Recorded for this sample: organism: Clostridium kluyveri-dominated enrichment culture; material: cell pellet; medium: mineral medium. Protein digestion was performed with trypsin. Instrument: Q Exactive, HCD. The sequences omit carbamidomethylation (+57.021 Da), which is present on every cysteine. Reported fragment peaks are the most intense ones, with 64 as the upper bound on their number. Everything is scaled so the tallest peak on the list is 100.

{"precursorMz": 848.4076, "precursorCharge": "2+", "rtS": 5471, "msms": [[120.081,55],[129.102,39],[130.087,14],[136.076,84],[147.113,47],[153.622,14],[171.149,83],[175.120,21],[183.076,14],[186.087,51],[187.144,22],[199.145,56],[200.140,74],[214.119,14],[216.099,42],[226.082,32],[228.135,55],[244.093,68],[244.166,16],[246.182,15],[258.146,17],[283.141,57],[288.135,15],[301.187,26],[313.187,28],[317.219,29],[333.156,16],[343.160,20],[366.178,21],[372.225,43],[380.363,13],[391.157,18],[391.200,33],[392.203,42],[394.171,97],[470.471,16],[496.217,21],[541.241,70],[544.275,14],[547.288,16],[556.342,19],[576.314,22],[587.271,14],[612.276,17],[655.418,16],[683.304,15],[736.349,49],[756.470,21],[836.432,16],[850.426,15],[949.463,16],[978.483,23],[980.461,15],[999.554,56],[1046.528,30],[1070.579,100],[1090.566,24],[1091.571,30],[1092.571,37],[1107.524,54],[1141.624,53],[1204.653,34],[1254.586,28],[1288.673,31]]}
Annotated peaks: 147.11 y1 +K, 246.18 y2 +V, 317.22 y3 +A, 576.31 y5 +CV, 736.35 y6 +C, 978.48 y8 +EI, 1107.52 y9 +E, 1254.59 y10 +F, 199.15 b2 +VV, 313.19 b3 +N, 129.10 y1-H2O, 130.09 y1-NH3, 171.15 a2, 343.16 internal VNE, 120.08 imm F
Assignment: VVNEFEEICCVAVK
Certainty: high, 99%
Modified residues: only the fixed ones | Calculated mass: 1694.8008 Da | Matched intensity: 26%